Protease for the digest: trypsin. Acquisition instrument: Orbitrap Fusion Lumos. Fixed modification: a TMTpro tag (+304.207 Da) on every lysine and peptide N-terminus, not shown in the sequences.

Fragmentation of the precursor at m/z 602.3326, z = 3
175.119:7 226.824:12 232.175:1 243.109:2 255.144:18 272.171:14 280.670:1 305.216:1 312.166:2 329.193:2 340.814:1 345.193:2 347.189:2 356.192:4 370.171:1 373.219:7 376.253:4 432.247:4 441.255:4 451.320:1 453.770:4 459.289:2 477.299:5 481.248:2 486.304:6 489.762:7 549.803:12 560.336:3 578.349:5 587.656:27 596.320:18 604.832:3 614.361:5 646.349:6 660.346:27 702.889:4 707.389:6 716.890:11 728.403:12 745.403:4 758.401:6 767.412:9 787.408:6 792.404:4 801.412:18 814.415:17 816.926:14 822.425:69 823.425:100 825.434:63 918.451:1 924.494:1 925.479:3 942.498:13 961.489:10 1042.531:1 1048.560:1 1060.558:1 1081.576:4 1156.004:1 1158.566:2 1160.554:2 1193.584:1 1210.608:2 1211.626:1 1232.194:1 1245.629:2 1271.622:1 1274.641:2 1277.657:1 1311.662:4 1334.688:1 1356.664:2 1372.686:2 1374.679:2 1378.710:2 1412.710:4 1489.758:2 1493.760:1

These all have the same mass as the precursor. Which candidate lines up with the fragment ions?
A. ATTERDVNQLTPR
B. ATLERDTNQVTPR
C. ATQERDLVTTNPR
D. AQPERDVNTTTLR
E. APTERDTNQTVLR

Option A: ATTERDVNQLTPR. Matched b and y ions stand at 18 for A, 7 for B, 5 for C, 2 for D and 2 for E.

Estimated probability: 0.99
Peak assignments: 175.119 (y1), 255.144 (y2-NH3), 272.171 (y2), 305.216 (tag ion), 356.192 (y3-NH3), 373.219 (y3), 376.253 (b1), 432.247 (b5^2), 459.289 (b2-H2O), 477.299 (b2), 481.248 (b6-NH3^2), 486.304 (y4), 489.762 (b6^2), 549.803 (y9^2), 560.336 (b3-H2O), 578.349 (b3), 596.320 (b8^2), 614.361 (y5), 660.346 (b9^2), 707.389 (b4), 716.890 (b10^2), 728.403 (y6), 758.401 (b11-H2O^2), 767.412 (b11^2), 924.494 (y8-H2O), 925.479 (y8-NH3), 942.498 (y8), 961.489 (b6-NH3), 1060.558 (b7-NH3), 1081.576 (y9-NH3), 1210.608 (y10-NH3), 1311.662 (y11-NH3), 1412.710 (y12-NH3)